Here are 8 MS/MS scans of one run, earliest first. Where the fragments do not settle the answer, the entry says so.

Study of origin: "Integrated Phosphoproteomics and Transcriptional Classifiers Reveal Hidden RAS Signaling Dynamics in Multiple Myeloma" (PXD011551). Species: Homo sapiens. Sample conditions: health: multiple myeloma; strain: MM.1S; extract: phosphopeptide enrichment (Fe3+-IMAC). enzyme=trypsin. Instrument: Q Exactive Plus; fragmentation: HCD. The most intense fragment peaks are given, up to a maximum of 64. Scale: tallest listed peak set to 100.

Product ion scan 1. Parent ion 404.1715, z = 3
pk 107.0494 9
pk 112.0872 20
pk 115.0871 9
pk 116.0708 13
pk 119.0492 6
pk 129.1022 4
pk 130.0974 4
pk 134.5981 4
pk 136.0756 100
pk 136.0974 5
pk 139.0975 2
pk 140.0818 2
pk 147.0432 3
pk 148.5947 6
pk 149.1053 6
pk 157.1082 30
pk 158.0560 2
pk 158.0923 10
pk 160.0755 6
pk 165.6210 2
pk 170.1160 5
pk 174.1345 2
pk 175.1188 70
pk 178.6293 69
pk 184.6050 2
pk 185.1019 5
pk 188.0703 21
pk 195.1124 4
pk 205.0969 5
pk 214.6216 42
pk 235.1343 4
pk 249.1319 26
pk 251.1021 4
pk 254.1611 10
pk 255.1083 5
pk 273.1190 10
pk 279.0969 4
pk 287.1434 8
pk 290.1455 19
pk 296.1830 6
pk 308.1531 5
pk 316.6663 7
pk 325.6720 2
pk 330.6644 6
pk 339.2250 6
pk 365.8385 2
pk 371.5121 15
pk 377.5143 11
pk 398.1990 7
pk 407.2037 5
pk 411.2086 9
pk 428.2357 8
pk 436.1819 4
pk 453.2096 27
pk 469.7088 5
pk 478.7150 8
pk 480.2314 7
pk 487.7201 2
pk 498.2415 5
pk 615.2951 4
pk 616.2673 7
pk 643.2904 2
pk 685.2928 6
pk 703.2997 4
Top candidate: RRDS(ph)YYDR
Reliability: 0.99
Alternatives: none
Mods: phosphorylation on S4; Molecular formula: C47H72N17O19P; Share of listed intensity explained: 60%; Cleavages seen: 6 of 7; Protein's organism: Homo sapiens; Precursor neutral mass: 1209.493 Da
Interpreted peaks:
pk 107.0494 9 ?
pk 112.0872 20 immonium R-17
pk 115.0871 9 ?
pk 116.0708 13 ?
pk 119.0492 6 ?
pk 129.1022 4 ?
pk 130.0974 4 ?
pk 134.5981 4 ?
pk 136.0756 100 immonium Y
pk 136.0974 5 ?
pk 139.0975 2 ?
pk 140.0818 2 ?
pk 147.0432 3 ?
pk 148.5947 6 b2-17^2+
pk 149.1053 6 ?
pk 157.1082 30 b2^2+
pk 158.0560 2 ?
pk 158.0923 10 y1-17
pk 160.0755 6 ?
pk 165.6210 2 ?
pk 170.1160 5 ?
pk 174.1345 2 ?
pk 175.1188 70 y1
pk 178.6293 69 ?
pk 184.6050 2 ?
pk 185.1019 5 ?
pk 188.0703 21 ?
pk 195.1124 4 ?
pk 205.0969 5 ?
pk 214.6216 42 b3^2+
pk 235.1343 4 ?
pk 249.1319 26 b4-98^2+
pk 251.1021 4 internal-YD-28
pk 254.1611 10 ?
pk 255.1083 5 ?
pk 273.1190 10 y2-17
pk 279.0969 4 internal-YD
pk 287.1434 8 ?
pk 290.1455 19 y2
pk 296.1830 6 b2-17
pk 308.1531 5 ?
pk 316.6663 7 ?
pk 325.6720 2 ?
pk 330.6644 6 b5-98^2+
pk 339.2250 6 ?
pk 365.8385 2 ?
pk 371.5121 15 precursor-98^3+
pk 377.5143 11 ?
pk 398.1990 7 ?
pk 407.2037 5 ?
pk 411.2086 9 b3-17
pk 428.2357 8 b3
pk 436.1819 4 y3-17
pk 453.2096 27 y3
pk 469.7088 5 b7-98^2+
pk 478.7150 8 y7-98^2+
pk 480.2314 7 ?
pk 487.7201 2 ?
pk 498.2415 5 ?
pk 615.2951 4 ?
pk 616.2673 7 y4
pk 643.2904 2 ?
pk 685.2928 6 y5-98
pk 703.2997 4 ?

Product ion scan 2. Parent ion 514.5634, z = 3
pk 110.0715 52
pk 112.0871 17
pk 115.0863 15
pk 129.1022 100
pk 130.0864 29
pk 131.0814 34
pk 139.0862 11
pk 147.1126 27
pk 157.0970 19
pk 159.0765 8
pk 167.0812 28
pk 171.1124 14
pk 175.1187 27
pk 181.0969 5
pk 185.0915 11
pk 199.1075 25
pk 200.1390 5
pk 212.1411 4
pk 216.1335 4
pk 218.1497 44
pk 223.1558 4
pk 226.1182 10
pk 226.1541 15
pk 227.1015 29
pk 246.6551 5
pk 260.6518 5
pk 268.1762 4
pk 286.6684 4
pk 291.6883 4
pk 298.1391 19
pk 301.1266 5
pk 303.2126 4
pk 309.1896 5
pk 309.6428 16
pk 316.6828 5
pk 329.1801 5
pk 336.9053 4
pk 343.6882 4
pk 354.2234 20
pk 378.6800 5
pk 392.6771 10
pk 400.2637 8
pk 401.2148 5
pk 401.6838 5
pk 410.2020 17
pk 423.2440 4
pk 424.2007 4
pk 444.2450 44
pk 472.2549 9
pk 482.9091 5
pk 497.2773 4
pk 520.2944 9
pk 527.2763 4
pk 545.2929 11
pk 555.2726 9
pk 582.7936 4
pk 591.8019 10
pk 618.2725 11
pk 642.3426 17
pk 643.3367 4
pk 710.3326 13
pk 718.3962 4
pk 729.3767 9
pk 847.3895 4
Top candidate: KRS(ph)PS(ph)PSPTPEAK
Reliability: 0.99
Alternatives: none
Mods: phosphorylation on S3 and phosphorylation on S5; Molecular formula: C59H102N18O26P2; Share of listed intensity explained: 44%; Cleavages seen: 6 of 12; Protein's organism: Homo sapiens; Precursor neutral mass: 1540.668 Da
Interpreted peaks:
pk 110.0715 52 ?
pk 112.0871 17 immonium R-17
pk 115.0863 15 ?
pk 129.1022 100 y1-18
pk 130.0864 29 y1-17
pk 131.0814 34 ?
pk 139.0862 11 ?
pk 147.1126 27 y1
pk 157.0970 19 ?
pk 159.0765 8 ?
pk 167.0812 28 ?
pk 171.1124 14 ?
pk 175.1187 27 ?
pk 181.0969 5 ?
pk 185.0915 11 ?
pk 199.1075 25 ?
pk 200.1390 5 y2-18
pk 212.1411 4 ?
pk 216.1335 4 ?
pk 218.1497 44 y2
pk 223.1558 4 ?
pk 226.1182 10 ?
pk 226.1541 15 ?
pk 227.1015 29 ?
pk 246.6551 5 ?
pk 260.6518 5 ?
pk 268.1762 4 b2-17
pk 286.6684 4 ?
pk 291.6883 4 ?
pk 298.1391 19 internal-PEA
pk 301.1266 5 ?
pk 303.2126 4 ?
pk 309.1896 5 ?
pk 309.6428 16 b5-98^2+
pk 316.6828 5 ?
pk 329.1801 5 y3-18
pk 336.9053 4 ?
pk 343.6882 4 ?
pk 354.2234 20 b3-98
pk 378.6800 5 ?
pk 392.6771 10 ?
pk 400.2637 8 ?
pk 401.2148 5 ?
pk 401.6838 5 b7-98^2+
pk 410.2020 17 ?
pk 423.2440 4 ?
pk 424.2007 4 ?
pk 444.2450 44 y4
pk 472.2549 9 ?
pk 482.9091 5 ?
pk 497.2773 4 ?
pk 520.2944 9 ?
pk 527.2763 4 y5-18
pk 545.2929 11 y5
pk 555.2726 9 ?
pk 582.7936 4 ?
pk 591.8019 10 ?
pk 618.2725 11 b5-98
pk 642.3426 17 y6
pk 643.3367 4 ?
pk 710.3326 13 ?
pk 718.3962 4 ?
pk 729.3767 9 y7
pk 847.3895 4 ?

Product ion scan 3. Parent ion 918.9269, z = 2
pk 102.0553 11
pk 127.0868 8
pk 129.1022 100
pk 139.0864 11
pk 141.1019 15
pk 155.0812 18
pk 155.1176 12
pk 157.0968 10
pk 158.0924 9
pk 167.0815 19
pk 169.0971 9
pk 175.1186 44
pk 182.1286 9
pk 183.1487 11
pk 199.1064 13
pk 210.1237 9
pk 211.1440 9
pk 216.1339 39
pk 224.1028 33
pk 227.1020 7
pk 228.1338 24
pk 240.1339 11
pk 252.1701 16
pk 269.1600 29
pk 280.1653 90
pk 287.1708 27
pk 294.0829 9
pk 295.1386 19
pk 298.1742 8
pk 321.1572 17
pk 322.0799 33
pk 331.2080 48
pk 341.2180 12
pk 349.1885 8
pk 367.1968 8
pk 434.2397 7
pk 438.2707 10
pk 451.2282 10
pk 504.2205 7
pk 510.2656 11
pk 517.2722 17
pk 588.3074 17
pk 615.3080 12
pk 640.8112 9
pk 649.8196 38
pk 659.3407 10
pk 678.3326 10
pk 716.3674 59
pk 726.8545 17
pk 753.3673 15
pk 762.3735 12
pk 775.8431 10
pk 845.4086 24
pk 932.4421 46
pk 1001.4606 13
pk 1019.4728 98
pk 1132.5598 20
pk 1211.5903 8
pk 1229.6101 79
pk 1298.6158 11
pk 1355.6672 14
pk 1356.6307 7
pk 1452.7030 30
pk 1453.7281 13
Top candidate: SKAPGS(ph)PLSSEGAAGEGVR
Reliability: 0.99
Alternatives: none
Mods: phosphorylation on S6; Molecular formula: C72H122N23O31P; Share of listed intensity explained: 77%; Cleavages seen: 13 of 18; Protein's organism: Homo sapiens; Precursor neutral mass: 1835.839 Da
Interpreted peaks:
pk 102.0553 11 immonium E
pk 127.0868 8 internal-PG-28
pk 129.1022 100 internal-GV-28
pk 139.0864 11 ?
pk 141.1019 15 internal-AP-28
pk 155.0812 18 internal-PG
pk 155.1176 12 ?
pk 157.0968 10 internal-GV
pk 158.0924 9 y1-17
pk 167.0815 19 ?
pk 169.0971 9 internal-AP
pk 175.1186 44 y1
pk 182.1286 9 ?
pk 183.1487 11 internal-PL-28
pk 199.1064 13 b2-17
pk 210.1237 9 ?
pk 211.1440 9 internal-PL
pk 216.1339 39 b2
pk 224.1028 33 ?
pk 227.1020 7 ?
pk 228.1338 24 ?
pk 240.1339 11 ?
pk 252.1701 16 ?
pk 269.1600 29 b3-18
pk 280.1653 90 internal-PLS-18
pk 287.1708 27 b3
pk 294.0829 9 ?
pk 295.1386 19 ?
pk 298.1742 8 internal-PLS
pk 321.1572 17 ?
pk 322.0799 33 internal-PGS(ph)
pk 331.2080 48 y3
pk 341.2180 12 ?
pk 349.1885 8 ?
pk 367.1968 8 b4-17
pk 434.2397 7 ?
pk 438.2707 10 ?
pk 451.2282 10 ?
pk 504.2205 7 ?
pk 510.2656 11 b6-98
pk 517.2722 17 y5
pk 588.3074 17 y6
pk 615.3080 12 y13^2+
pk 640.8112 9 ?
pk 649.8196 38 y14-98^2+
pk 659.3407 10 y7
pk 678.3326 10 y15-98^2+
pk 716.3674 59 y8
pk 726.8545 17 y16-98^2+
pk 753.3673 15 ?
pk 762.3735 12 y17-98^2+
pk 775.8431 10 y16^2+
pk 845.4086 24 y9
pk 932.4421 46 y10
pk 1001.4606 13 y11-18
pk 1019.4728 98 y11
pk 1132.5598 20 y12
pk 1211.5903 8 y13-18
pk 1229.6101 79 y13
pk 1298.6158 11 ?
pk 1355.6672 14 ?
pk 1356.6307 7 ?
pk 1452.7030 30 y16-98
pk 1453.7281 13 ?

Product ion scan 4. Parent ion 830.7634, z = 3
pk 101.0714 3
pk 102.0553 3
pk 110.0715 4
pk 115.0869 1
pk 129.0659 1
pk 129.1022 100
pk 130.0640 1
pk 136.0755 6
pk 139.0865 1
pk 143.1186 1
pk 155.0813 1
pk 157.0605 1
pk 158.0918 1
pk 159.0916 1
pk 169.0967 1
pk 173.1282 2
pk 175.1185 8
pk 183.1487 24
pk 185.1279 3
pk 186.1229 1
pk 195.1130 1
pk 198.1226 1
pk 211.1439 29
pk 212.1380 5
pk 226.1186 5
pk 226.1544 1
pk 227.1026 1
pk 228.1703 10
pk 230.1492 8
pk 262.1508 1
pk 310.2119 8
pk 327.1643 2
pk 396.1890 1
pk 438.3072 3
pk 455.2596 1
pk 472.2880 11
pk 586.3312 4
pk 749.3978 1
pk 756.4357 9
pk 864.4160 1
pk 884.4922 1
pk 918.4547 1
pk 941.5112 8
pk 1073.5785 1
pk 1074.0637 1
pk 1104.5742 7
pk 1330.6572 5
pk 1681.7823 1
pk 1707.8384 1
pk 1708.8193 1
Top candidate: TKPIVKPQTS(ph)PEYGQGINPISR
Reliability: 0.65
Alternatives: TKPIVKPQT(ph)SPEYGQGINPISR (0.20)
Protein's organism: Homo sapiens; Precursor neutral mass: 2489.268 Da
Interpreted peaks for the first candidate:
pk 101.0714 3 immonium Q
pk 102.0553 3 immonium E
pk 110.0715 4 ?
pk 115.0869 1 ?
pk 129.0659 1 ?
pk 129.1022 100 ?
pk 130.0640 1 ?
pk 136.0755 6 immonium Y
pk 139.0865 1 ?
pk 143.1186 1 ?
pk 155.0813 1 ?
pk 157.0605 1 ?
pk 158.0918 1 y1-17
pk 159.0916 1 ?
pk 169.0967 1 ?
pk 173.1282 2 ?
pk 175.1185 8 y1
pk 183.1487 24 ?
pk 185.1279 3 ?
pk 186.1229 1 ?
pk 195.1130 1 ?
pk 198.1226 1 ?
pk 211.1439 29 ?
pk 212.1380 5 b2-18
pk 226.1186 5 ?
pk 226.1544 1 ?
pk 227.1026 1 ?
pk 228.1703 10 ?
pk 230.1492 8 b2
pk 262.1508 1 y2
pk 310.2119 8 internal-PIV
pk 327.1643 2 internal-PQT
pk 396.1890 1 ?
pk 438.3072 3 internal-KPIV
pk 455.2596 1 y4-17
pk 472.2880 11 y4
pk 586.3312 4 y5
pk 749.3978 1 ?
pk 756.4357 9 y7
pk 864.4160 1 ?
pk 884.4922 1 y8
pk 918.4547 1 ?
pk 941.5112 8 y9
pk 1073.5785 1 ?
pk 1074.0637 1 ?
pk 1104.5742 7 y10
pk 1330.6572 5 y12
pk 1681.7823 1 ?
pk 1707.8384 1 ?
pk 1708.8193 1 ?

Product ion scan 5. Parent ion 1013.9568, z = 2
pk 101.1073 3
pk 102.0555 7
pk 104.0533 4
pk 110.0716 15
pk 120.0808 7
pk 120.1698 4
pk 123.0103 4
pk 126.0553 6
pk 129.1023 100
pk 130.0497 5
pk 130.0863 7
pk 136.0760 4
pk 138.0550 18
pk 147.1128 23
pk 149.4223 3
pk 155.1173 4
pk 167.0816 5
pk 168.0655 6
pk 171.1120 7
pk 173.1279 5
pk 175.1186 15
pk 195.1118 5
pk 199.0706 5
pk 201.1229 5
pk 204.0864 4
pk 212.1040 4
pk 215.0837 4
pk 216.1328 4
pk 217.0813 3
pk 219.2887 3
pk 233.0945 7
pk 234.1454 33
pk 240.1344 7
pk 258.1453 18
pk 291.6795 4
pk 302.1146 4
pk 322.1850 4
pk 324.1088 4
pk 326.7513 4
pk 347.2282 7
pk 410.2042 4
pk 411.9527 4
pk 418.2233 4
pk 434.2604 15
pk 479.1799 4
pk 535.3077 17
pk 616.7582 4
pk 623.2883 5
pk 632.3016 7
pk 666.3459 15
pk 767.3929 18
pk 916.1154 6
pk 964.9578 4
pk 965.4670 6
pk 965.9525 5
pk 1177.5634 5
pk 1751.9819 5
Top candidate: KETS(ph)FGSSENITMTSLSK
Reliability: 0.55
Alternatives: KET(ph)SFGSSENITMTSLSK (0.30); KETSFGSS(ph)ENITMTSLSK (0.10); KETSFGS(ph)SENITMTSLSK (0.05)
Protein's organism: Homo sapiens; Precursor neutral mass: 2025.899 Da
Interpreted peaks for the first candidate:
pk 101.1073 3 a1
pk 102.0555 7 immonium E
pk 104.0533 4 immonium M
pk 110.0716 15 ?
pk 120.0808 7 immonium F
pk 120.1698 4 ?
pk 123.0103 4 ?
pk 126.0553 6 ?
pk 129.1023 100 y1-18
pk 130.0497 5 ?
pk 130.0863 7 y1-17
pk 136.0760 4 ?
pk 138.0550 18 ?
pk 147.1128 23 y1
pk 149.4223 3 ?
pk 155.1173 4 ?
pk 167.0816 5 ?
pk 168.0655 6 ?
pk 171.1120 7 ?
pk 173.1279 5 ?
pk 175.1186 15 ?
pk 195.1118 5 ?
pk 199.0706 5 ?
pk 201.1229 5 ?
pk 204.0864 4 ?
pk 212.1040 4 ?
pk 215.0837 4 ?
pk 216.1328 4 y2-18
pk 217.0813 3 ?
pk 219.2887 3 ?
pk 233.0945 7 ?
pk 234.1454 33 y2
pk 240.1344 7 b2-18
pk 258.1453 18 b2
pk 291.6795 4 ?
pk 302.1146 4 ?
pk 322.1850 4 ?
pk 324.1088 4 ?
pk 326.7513 4 ?
pk 347.2282 7 y3
pk 410.2042 4 ?
pk 411.9527 4 ?
pk 418.2233 4 ?
pk 434.2604 15 y4
pk 479.1799 4 ?
pk 535.3077 17 y5
pk 616.7582 4 ?
pk 623.2883 5 ?
pk 632.3016 7 b6-98
pk 666.3459 15 y6
pk 767.3929 18 y7
pk 916.1154 6 ?
pk 964.9578 4 precursor-98^2+
pk 965.4670 6 precursor-98^2+ M+1
pk 965.9525 5 ?
pk 1177.5634 5 ?
pk 1751.9819 5 ?

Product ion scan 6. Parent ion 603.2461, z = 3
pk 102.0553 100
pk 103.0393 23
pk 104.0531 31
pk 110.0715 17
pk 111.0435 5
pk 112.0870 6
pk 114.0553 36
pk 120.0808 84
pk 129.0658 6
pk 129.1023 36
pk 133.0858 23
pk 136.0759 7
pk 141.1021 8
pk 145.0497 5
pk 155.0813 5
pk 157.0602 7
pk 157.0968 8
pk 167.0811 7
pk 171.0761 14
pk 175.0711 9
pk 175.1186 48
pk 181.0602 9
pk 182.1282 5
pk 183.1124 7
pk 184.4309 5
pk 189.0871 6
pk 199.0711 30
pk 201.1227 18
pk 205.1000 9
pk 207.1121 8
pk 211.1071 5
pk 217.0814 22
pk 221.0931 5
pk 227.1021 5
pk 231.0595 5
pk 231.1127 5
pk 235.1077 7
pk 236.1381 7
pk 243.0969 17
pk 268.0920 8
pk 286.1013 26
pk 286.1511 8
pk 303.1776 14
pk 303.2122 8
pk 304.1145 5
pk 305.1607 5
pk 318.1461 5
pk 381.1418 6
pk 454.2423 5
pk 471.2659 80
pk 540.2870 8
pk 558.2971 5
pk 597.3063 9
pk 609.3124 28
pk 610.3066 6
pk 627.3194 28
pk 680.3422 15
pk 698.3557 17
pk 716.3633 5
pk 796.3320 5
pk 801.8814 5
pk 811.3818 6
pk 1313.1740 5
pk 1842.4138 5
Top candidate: (ac)-AESSESFTMAS(ph)SPAQR
Reliability: 0.65
Alternatives: (ac)-AESSESFTMASS(ph)PAQR (0.25)
Protein's organism: Homo sapiens; Precursor neutral mass: 1806.716 Da
Interpreted peaks for the first candidate:
pk 102.0553 100 immonium E
pk 103.0393 23 ?
pk 104.0531 31 immonium M
pk 110.0715 17 ?
pk 111.0435 5 ?
pk 112.0870 6 immonium R-17
pk 114.0553 36 b1
pk 120.0808 84 immonium F
pk 129.0658 6 ?
pk 129.1023 36 ?
pk 133.0858 23 ?
pk 136.0759 7 ?
pk 141.1021 8 ?
pk 145.0497 5 ?
pk 155.0813 5 ?
pk 157.0602 7 internal-SS-18
pk 157.0968 8 ?
pk 167.0811 7 ?
pk 171.0761 14 ?
pk 175.0711 9 internal-SS
pk 175.1186 48 y1
pk 181.0602 9 ?
pk 182.1282 5 ?
pk 183.1124 7 ?
pk 184.4309 5 ?
pk 189.0871 6 internal-ES-28
pk 199.0711 30 internal-ES-18
pk 201.1227 18 ?
pk 205.1000 9 ?
pk 207.1121 8 internal-SF-28
pk 211.1071 5 ?
pk 217.0814 22 internal-ES
pk 221.0931 5 ?
pk 227.1021 5 ?
pk 231.0595 5 ?
pk 231.1127 5 ?
pk 235.1077 7 internal-SF
pk 236.1381 7 y4^2+
pk 243.0969 17 b2
pk 268.0920 8 ?
pk 286.1013 26 internal-ESS-18
pk 286.1511 8 y2-17
pk 303.1776 14 y2
pk 303.2122 8 ?
pk 304.1145 5 internal-ESS
pk 305.1607 5 ?
pk 318.1461 5 ?
pk 381.1418 6 ?
pk 454.2423 5 y4-17
pk 471.2659 80 y4
pk 540.2870 8 y5-18
pk 558.2971 5 y5
pk 597.3063 9 ?
pk 609.3124 28 ?
pk 610.3066 6 ?
pk 627.3194 28 y6-98
pk 680.3422 15 ?
pk 698.3557 17 y7-98
pk 716.3633 5 ?
pk 796.3320 5 y7
pk 801.8814 5 ?
pk 811.3818 6 ?
pk 1313.1740 5 ?
pk 1842.4138 5 ?

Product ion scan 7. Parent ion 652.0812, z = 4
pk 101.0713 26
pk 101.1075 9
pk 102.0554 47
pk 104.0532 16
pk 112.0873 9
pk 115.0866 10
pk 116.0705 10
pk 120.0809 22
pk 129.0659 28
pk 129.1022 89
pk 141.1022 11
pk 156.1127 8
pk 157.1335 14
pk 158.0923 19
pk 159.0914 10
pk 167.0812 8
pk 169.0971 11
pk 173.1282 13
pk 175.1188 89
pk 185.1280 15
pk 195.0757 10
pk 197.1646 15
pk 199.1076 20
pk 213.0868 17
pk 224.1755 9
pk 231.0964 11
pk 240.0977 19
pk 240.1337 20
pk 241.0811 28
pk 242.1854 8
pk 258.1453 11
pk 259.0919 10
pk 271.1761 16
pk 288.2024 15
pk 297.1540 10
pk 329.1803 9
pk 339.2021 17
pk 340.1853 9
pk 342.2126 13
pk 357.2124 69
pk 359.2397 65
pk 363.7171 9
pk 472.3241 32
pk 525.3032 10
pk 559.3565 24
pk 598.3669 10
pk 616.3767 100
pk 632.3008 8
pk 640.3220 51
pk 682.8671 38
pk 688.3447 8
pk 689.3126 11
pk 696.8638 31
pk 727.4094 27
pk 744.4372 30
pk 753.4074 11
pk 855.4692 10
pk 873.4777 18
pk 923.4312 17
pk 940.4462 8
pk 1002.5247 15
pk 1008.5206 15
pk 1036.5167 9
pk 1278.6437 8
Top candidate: KLDPAQS(ph)ASRENLLEEQGSIALR
Reliability: 0.80
Alternatives: KLDPAQSAS(ph)RENLLEEQGSIALR (0.20)
Protein's organism: Homo sapiens; Precursor neutral mass: 2604.296 Da
Interpreted peaks for the first candidate:
pk 101.0713 26 immonium Q
pk 101.1075 9 a1
pk 102.0554 47 immonium E
pk 104.0532 16 ?
pk 112.0873 9 immonium R-17
pk 115.0866 10 ?
pk 116.0705 10 ?
pk 120.0809 22 ?
pk 129.0659 28 ?
pk 129.1022 89 ?
pk 141.1022 11 internal-PA-28
pk 156.1127 8 ?
pk 157.1335 14 internal-IA-28
pk 158.0923 19 y1-17
pk 159.0914 10 ?
pk 167.0812 8 ?
pk 169.0971 11 internal-PA
pk 173.1282 13 ?
pk 175.1188 89 y1
pk 185.1280 15 internal-IA
pk 195.0757 10 ?
pk 197.1646 15 ?
pk 199.1076 20 ?
pk 213.0868 17 internal-DP
pk 224.1755 9 b2-18
pk 231.0964 11 internal-EE-28
pk 240.0977 19 ?
pk 240.1337 20 internal-GSI-18
pk 241.0811 28 internal-EE-18
pk 242.1854 8 b2
pk 258.1453 11 internal-GSI
pk 259.0919 10 internal-EE
pk 271.1761 16 y2-17
pk 288.2024 15 y2
pk 297.1540 10 internal-PAQ
pk 329.1803 9 internal-GSIA
pk 339.2021 17 b3-18
pk 340.1853 9 b3-17
pk 342.2126 13 y3-17
pk 357.2124 69 b3
pk 359.2397 65 y3
pk 363.7171 9 y7-18^2+
pk 472.3241 32 y4
pk 525.3032 10 b5
pk 559.3565 24 y5
pk 598.3669 10 y6-18
pk 616.3767 100 y6
pk 632.3008 8 ?
pk 640.3220 51 b12-98^2+
pk 682.8671 38 ?
pk 688.3447 8 ?
pk 689.3126 11 b12^2+
pk 696.8638 31 b13-98^2+
pk 727.4094 27 y7-17
pk 744.4372 30 y7
pk 753.4074 11 b14-98^2+
pk 855.4692 10 y8-18
pk 873.4777 18 y8
pk 923.4312 17 ?
pk 940.4462 8 ?
pk 1002.5247 15 y9
pk 1008.5206 15 ?
pk 1036.5167 9 ?
pk 1278.6437 8 ?

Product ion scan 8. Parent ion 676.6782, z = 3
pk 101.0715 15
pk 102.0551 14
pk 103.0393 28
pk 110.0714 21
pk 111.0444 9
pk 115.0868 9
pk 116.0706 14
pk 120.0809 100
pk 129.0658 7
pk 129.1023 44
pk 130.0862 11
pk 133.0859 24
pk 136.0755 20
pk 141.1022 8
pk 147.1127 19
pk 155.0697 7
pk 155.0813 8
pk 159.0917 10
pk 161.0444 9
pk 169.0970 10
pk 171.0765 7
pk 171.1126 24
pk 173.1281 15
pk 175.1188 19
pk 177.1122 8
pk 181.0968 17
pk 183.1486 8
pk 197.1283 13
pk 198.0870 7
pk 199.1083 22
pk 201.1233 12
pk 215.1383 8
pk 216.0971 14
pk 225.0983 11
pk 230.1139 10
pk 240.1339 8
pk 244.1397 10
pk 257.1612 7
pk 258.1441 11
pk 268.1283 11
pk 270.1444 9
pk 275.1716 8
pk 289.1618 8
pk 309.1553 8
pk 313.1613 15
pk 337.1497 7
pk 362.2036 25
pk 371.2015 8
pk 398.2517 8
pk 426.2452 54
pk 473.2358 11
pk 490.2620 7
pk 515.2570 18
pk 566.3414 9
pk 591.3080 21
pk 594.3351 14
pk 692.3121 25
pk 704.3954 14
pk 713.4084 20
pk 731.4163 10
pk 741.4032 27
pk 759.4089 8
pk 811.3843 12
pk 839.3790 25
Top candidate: SRS(ph)LPAFPTSSLLTQSQK
Reliability: 0.95
Alternatives: none
Mods: phosphorylation on S3; Molecular formula: C85H143N24O31P; Share of listed intensity explained: 64%; Cleavages seen: 9 of 17; Protein's organism: Homo sapiens; Precursor neutral mass: 2027.013 Da
Interpreted peaks:
pk 101.0715 15 immonium Q
pk 102.0551 14 ?
pk 103.0393 28 ?
pk 110.0714 21 ?
pk 111.0444 9 ?
pk 115.0868 9 ?
pk 116.0706 14 ?
pk 120.0809 100 immonium F
pk 129.0658 7 ?
pk 129.1023 44 y1-18
pk 130.0862 11 y1-17
pk 133.0859 24 ?
pk 136.0755 20 ?
pk 141.1022 8 internal-PA-28
pk 147.1127 19 y1
pk 155.0697 7 ?
pk 155.0813 8 ?
pk 159.0917 10 ?
pk 161.0444 9 ?
pk 169.0970 10 internal-PA
pk 171.0765 7 ?
pk 171.1126 24 internal-PT-28
pk 173.1281 15 internal-SL-28
pk 175.1188 19 ?
pk 177.1122 8 ?
pk 181.0968 17 internal-PT-18
pk 183.1486 8 ?
pk 197.1283 13 internal-LT-18
pk 198.0870 7 internal-QS-18
pk 199.1083 22 internal-PT
pk 201.1233 12 internal-SL
pk 215.1383 8 internal-LT
pk 216.0971 14 internal-QS
pk 225.0983 11 ?
pk 230.1139 10 internal-TQ
pk 240.1339 8 ?
pk 244.1397 10 b2
pk 257.1612 7 y2-18
pk 258.1441 11 y2-17
pk 268.1283 11 ?
pk 270.1444 9 ?
pk 275.1716 8 y2
pk 289.1618 8 ?
pk 309.1553 8 ?
pk 313.1613 15 b3-98
pk 337.1497 7 ?
pk 362.2036 25 y3
pk 371.2015 8 b7-98^2+
pk 398.2517 8 ?
pk 426.2452 54 b4-98
pk 473.2358 11 y4-17
pk 490.2620 7 y4
pk 515.2570 18 ?
pk 566.3414 9 ?
pk 591.3080 21 y5
pk 594.3351 14 b6-98
pk 692.3121 25 b6
pk 704.3954 14 y6
pk 713.4084 20 ?
pk 731.4163 10 ?
pk 741.4032 27 b7-98
pk 759.4089 8 ?
pk 811.3843 12 a7
pk 839.3790 25 b7